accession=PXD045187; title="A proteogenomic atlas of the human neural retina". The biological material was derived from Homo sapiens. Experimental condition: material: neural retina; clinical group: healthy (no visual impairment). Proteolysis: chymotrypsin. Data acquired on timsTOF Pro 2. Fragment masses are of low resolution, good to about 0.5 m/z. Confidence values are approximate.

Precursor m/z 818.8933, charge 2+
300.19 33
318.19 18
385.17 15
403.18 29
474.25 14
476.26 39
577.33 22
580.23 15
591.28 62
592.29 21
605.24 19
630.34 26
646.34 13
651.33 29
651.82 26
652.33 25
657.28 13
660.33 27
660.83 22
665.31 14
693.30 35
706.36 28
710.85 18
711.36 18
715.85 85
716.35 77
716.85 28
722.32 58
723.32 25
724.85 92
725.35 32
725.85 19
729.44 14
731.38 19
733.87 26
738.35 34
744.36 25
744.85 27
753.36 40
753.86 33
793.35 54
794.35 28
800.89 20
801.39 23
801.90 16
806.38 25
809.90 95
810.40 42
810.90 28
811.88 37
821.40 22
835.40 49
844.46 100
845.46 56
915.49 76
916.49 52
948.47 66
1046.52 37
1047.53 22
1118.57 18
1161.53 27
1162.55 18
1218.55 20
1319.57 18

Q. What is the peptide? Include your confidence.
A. GESTVRTIAMDGTEGL
Match confidence: 99%
Other candidates: nothing close

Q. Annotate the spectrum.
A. b8+ = 844.46; parent-H2O++ = 809.90; b14++ = 724.85; b9+ = 915.49; y6+ = 591.28; y7+ = 722.32; b8+ M+1 = 845.46; y8+ = 793.35; b9+ M+1 = 916.49; b15++ = 753.36; y5+ = 476.26; b10+ = 1046.52; y8+ M+1 = 794.35; b11+ = 1161.53; b13++ = 660.33; b6+ = 630.34; y7+ M+1 = 723.32; b10+ M+1 = 1047.53; y6+ M+1 = 592.29; b12+ = 1218.55; b7+ = 731.38; b13+ = 1319.57; b11+ M+1 = 1162.55; y3+ = 318.19; b5+ = 474.25

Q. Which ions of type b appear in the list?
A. b5, b6, b7, b8, b9, b10, b11, b12, b13, b14 and b15.